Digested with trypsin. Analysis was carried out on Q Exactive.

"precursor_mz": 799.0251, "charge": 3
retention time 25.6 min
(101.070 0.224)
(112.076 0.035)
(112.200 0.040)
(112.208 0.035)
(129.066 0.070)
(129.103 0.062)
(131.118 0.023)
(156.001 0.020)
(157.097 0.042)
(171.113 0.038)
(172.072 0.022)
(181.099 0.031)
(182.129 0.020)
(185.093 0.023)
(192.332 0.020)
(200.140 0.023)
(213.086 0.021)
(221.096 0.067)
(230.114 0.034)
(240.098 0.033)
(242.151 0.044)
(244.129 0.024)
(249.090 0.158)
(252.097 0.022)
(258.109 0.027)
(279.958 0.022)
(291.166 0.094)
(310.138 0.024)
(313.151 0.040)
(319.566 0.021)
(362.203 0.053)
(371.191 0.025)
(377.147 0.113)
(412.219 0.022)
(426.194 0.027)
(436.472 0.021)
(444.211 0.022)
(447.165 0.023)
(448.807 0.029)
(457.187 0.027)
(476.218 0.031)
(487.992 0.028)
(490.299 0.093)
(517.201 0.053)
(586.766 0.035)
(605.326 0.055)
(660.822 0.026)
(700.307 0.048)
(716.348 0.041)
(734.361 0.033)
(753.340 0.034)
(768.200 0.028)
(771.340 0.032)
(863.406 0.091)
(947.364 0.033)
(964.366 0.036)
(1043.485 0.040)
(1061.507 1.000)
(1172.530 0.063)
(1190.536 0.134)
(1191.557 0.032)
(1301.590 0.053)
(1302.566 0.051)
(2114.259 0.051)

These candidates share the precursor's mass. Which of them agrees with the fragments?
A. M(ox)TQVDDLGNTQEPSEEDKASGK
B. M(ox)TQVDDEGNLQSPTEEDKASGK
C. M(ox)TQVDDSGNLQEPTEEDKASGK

Choice C, M(ox)TQVDDSGNLQEPTEEDKASGK.

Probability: 99%
Fragment matches: y3 +SGK = 291.166 | y4 +A = 362.203 | y5 +K = 490.299 | y6 +D = 605.326 | y7 +E = 734.361 | y8 +E = 863.406 | y10 +PT = 1061.507 | y11 +E = 1190.536 | y13++ +LQ = 716.348 | b2 +M(ox)T = 249.090 | b3 +Q = 377.147 | b4 +V = 476.218 | b9 = 964.366 | y1-H2O = 129.103 | y10-H2O = 1043.485 | y11-H2O = 1172.530 | y11-H2O++ = 586.766 | y12-NH3 = 1301.590 | b2-CH4SO = 185.093 | b3-CH4SO = 313.151 | b4-CH4SO = 412.219 | a2 = 221.096 | int. GN = 172.072 | int. KA = 200.140 | int. TQ = 230.114 | int. QE-H2O = 240.098 | int. LQ = 242.151 | int. DK = 244.129 | int. QE = 258.109 | int. LQE = 371.191 | int. TQVD = 444.211 | imm Q = 101.070